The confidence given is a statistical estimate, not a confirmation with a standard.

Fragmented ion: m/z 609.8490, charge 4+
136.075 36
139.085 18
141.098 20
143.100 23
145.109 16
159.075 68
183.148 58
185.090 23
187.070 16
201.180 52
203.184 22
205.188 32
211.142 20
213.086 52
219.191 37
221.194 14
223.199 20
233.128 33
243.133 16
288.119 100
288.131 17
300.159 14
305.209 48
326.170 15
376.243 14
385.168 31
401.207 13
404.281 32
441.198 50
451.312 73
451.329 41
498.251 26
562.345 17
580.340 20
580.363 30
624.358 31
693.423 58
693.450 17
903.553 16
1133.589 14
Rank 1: TGEIPIPYK(+304.21)PDIDLEK(+304.21)
Confidence in the match: 90%
Alternatives: -
PTMs: an iTRAQ 8-plex tag on K9 and an iTRAQ 8-plex tag on K16 | Formula: C98[13C]14H182N24[15N]2O33 | Calculated monoisotopic mass: 2435.3773 Da | Mass error: -4.3 ppm | Share of listed intensity explained: 41% | Neutral mass: 2435.367 Da
Fragment assignments: 451.312 (y1), 580.363 (y2), 693.450 (y3), 159.075 (b2), 288.119 (b3), 401.207 (b4), 498.251 (b5), 562.345 (y2-H2O), 903.553 (y5-H2O), 326.170 (int PDI), 441.198 (int PDID), 693.423 (int PYK(+304.21)), 136.075 (Imm-Y)

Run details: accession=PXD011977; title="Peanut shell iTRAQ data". The sample analysed here came from Arachis hypogaea. Sample details: run type: fraction series; material: shell; extract: high-pH reversed-phase peptide fraction; itraq channels: mixed treatment conditions. Cleaved with trypsin. Data were collected on TripleTOF 5600.